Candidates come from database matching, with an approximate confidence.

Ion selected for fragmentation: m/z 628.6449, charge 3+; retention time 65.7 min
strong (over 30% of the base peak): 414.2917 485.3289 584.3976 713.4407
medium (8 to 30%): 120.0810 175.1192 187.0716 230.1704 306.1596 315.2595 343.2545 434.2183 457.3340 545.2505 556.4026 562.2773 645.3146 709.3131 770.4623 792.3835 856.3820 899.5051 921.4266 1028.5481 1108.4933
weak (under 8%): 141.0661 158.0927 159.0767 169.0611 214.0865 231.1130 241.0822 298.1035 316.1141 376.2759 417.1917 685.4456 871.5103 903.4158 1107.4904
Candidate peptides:
1. [TMT6plex]-IAAVEGEEFM[Oxidation]QQMR 0.99
Elemental formula: C77[13C]4H131N20[15N]O26S2; Calculated monoisotopic mass: 1882.9120 Da; Mass error: +0.5 ppm; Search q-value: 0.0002; Species: Drosophila melanogaster; Order not shown by the fragments: none
Fragment annotation: 120.08 [imm(F)], 158.09 [y1-NH3], 159.08 [internal-EG-CO], 169.06 [internal-EG-H2O], 175.12 [y1], 187.07 [internal-EG], 230.17 [intact tag], 298.10 [internal-EGE-H2O], 306.16 [y2], 315.26 [a1], 316.11 [internal-EGE], 343.25 [b1], 414.29 [b2], 417.19 [y3-NH3], 434.22 [y3], 457.33 [a3], 485.33 [b3], 545.25 [y4-NH3], 556.40 [a4], 562.28 [y4], 584.40 [b4], 645.31 [y5-CH4SO], 685.45 [a5], 709.31 [y5], 713.44 [b5], 770.46 [b6], 792.38 [y6-CH4SO], 856.38 [y6], 871.51 [a7], 899.51 [b7], 921.43 [y7-CH4SO], 1028.55 [b8], 1107.49 [y9-CH4SO], 1108.49 [y9-CH4SO M+1]

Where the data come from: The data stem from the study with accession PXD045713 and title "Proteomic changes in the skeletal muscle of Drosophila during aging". Taxon: Drosophila melanogaster. Sample conditions: run type: fraction series; strain: w1118; material: thorax (skeletal muscle), male; mixed conditions: age 1 week and 8 weeks; fraction: 14. Proteins were subjected to digestion with trypsin. Instrument: Orbitrap Fusion; fragmentation: HCD.